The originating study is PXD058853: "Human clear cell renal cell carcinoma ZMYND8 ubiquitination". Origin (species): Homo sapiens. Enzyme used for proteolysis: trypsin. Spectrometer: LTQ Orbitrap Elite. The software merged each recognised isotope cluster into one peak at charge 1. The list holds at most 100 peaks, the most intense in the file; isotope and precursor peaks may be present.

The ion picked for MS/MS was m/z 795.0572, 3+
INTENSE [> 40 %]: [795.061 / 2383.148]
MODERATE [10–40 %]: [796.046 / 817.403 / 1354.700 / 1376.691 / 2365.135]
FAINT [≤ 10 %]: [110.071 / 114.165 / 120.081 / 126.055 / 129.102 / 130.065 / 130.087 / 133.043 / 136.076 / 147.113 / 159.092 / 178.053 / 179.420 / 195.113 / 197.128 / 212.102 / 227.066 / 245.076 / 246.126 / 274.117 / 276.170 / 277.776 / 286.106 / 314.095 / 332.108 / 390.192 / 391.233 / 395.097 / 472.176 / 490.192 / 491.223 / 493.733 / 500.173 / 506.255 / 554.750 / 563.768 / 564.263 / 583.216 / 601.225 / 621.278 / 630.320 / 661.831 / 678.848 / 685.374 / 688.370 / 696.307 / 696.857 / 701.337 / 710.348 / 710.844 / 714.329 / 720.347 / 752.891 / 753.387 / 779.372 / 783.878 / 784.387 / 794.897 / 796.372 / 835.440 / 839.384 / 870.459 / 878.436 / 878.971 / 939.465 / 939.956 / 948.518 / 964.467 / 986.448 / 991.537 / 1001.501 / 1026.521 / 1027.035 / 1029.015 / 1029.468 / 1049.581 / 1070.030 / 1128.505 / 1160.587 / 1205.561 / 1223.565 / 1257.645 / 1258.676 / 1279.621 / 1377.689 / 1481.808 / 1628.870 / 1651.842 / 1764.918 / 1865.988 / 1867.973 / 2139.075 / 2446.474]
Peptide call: unassigned
Measured neutral mass: 2382.150 Da